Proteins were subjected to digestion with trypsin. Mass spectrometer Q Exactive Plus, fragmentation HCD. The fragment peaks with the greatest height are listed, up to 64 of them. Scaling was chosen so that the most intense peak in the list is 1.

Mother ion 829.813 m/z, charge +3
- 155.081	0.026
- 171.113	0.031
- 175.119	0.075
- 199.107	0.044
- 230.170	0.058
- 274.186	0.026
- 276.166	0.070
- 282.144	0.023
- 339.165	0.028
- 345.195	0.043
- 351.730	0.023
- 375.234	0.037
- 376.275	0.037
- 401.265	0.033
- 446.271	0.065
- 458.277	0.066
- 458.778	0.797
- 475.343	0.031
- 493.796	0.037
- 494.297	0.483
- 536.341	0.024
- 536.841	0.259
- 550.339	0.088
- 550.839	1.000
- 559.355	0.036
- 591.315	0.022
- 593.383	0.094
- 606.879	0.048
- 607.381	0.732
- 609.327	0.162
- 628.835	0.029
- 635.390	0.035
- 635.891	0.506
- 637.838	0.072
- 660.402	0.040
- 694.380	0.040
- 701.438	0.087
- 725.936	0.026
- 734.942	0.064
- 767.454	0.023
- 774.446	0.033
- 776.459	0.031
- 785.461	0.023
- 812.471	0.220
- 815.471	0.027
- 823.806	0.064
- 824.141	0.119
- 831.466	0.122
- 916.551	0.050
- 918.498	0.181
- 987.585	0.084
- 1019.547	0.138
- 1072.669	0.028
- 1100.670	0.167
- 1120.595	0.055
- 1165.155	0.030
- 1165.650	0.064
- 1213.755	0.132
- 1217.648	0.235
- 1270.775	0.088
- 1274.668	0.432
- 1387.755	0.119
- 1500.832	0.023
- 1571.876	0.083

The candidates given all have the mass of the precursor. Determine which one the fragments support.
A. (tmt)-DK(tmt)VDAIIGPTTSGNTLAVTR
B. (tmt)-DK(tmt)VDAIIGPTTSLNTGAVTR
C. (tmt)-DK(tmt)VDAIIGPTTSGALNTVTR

The answer is (tmt)-DK(tmt)VDAIIGPTTSGNTLAVTR, option A. b and y ions matched in the spectrum: 34 for A, 31 for B and 31 for C.

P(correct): 99%
Marked peaks: 550.839 = b6^2, 458.778 = b4^2, 607.381 = b7^2, 635.891 = b8^2, 494.297 = b5^2, 1274.668 = y13, 1217.648 = y12, 918.498 = y9, 1100.670 = b6, 609.327 = y12^2, 1019.547 = y10, 1213.755 = b7, 831.466 = y8, 824.141 = p-NH3^3, 1387.755 = y14, 1270.775 = b8, 987.585 = b5, 1571.876 = y16, 175.119 = y1, 637.838 = y13^2, 276.166 = y2, 446.271 = y4, 734.942 = b10^2, 823.806 = p-H2O^3, 230.170 = whole tag, 1120.595 = y11, 916.551 = b4, 199.107 = int(PT), 345.195 = b1, 694.380 = y14^2, 660.402 = y6, 375.234 = y3, 559.355 = y5, 774.446 = y7, 401.265 = b3^2, 171.113 = int(IG), 776.459 = b11-H2O^2, 628.835 = y13-H2O^2, 1072.669 = a6, 155.081 = int(GP), 725.936 = b10-H2O^2, 785.461 = b11^2, 351.730 = b2^2, 1500.832 = y15